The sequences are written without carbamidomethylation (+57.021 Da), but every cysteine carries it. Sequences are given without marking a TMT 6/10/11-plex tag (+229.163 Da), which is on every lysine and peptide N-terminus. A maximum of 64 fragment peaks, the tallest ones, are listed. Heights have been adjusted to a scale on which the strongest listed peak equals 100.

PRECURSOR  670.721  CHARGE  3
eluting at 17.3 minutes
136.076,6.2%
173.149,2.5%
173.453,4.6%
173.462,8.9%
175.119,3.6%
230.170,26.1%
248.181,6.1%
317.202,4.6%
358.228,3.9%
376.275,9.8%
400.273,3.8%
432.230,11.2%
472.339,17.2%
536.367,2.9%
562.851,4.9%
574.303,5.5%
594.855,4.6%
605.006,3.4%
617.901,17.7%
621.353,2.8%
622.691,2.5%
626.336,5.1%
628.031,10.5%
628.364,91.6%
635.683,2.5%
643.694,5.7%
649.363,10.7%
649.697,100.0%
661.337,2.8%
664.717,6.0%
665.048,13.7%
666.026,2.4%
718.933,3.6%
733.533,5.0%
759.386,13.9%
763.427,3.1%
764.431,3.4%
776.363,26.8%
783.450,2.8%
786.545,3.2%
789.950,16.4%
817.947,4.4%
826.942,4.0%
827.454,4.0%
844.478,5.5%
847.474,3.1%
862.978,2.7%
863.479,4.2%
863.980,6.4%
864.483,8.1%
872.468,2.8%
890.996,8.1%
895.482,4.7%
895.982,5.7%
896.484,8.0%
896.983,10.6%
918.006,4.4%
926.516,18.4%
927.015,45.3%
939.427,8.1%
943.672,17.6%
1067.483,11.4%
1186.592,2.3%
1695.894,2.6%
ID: SQESDYQPIKK
ID confidence: 0.99
Share of listed intensity explained: 29%
Taxon: Homo sapiens
Residues the ladder does not order: P8-I9
Peak annotations: b5 = 776.363, whole tag = 230.170, y6^2 = 617.901, y4 = 943.672, y4^2 = 472.339, precursor-17^3 = 665.048, b7 = 1067.483, y1 = 376.275, b6 = 939.427, immonium Y = 136.076, precursor-18^3 = 664.717, b3 = 574.303, y2 = 733.533, b1 = 317.202, b10^2 = 817.947, y8^2 = 718.933, y10^2 = 847.474, y5^2 = 536.367, y9^2 = 783.450, b4 = 661.337

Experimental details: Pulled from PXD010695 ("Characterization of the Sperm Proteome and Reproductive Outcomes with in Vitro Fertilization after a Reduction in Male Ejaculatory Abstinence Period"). Taxonomy: Homo sapiens. Conditions of this sample: material: sperm from semen; clinical group: normal. Digestion: trypsin. MS instrument: Orbitrap Fusion | fragmentation: HCD.